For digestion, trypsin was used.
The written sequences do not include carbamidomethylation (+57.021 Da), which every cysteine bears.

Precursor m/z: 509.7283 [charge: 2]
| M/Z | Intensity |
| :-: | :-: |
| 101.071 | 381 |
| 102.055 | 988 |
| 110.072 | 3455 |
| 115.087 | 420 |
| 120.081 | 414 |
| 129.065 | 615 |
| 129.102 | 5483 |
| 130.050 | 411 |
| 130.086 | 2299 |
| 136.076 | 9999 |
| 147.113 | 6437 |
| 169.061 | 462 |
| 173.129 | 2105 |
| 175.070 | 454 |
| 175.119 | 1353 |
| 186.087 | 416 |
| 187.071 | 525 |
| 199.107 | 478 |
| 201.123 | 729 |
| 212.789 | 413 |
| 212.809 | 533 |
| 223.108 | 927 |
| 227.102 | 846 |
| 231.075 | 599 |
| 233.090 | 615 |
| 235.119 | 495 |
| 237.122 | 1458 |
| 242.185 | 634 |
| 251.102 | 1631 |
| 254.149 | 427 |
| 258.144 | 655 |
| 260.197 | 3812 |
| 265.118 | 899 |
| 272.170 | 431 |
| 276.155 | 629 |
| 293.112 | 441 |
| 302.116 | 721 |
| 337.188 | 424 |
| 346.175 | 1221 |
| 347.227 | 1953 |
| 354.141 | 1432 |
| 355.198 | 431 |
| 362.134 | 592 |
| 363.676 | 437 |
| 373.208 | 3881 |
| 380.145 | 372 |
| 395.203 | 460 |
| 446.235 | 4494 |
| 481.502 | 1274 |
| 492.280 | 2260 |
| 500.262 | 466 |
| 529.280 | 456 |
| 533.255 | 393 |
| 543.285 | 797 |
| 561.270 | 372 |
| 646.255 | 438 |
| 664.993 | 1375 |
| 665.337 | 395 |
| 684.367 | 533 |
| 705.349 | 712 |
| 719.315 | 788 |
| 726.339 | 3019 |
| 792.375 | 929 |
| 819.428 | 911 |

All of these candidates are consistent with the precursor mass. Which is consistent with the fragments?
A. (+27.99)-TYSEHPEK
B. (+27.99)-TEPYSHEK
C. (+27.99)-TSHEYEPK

Result: A, (+27.99)-TYSEHPEK.

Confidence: 85%
Assignments:
ion	m/z
immonium Y	136.08
y1	147.11
y1-H2O	129.10
y3	373.21
immonium H	110.07
y6	726.34
y1-NH3	130.09
internal YS	251.10
internal SEH	354.14
a1	102.06
internal YS-CO	223.11
a2	265.12
internal PE	227.10
y2-H2O	258.14
y2	276.16
internal YS-H2O	233.09
b3-H2O	362.13
internal HP	235.12
internal PE-CO	199.11
b2	293.11
b5	646.26
y6++	363.68
y3-H2O	355.20
b1	130.05
b3	380.15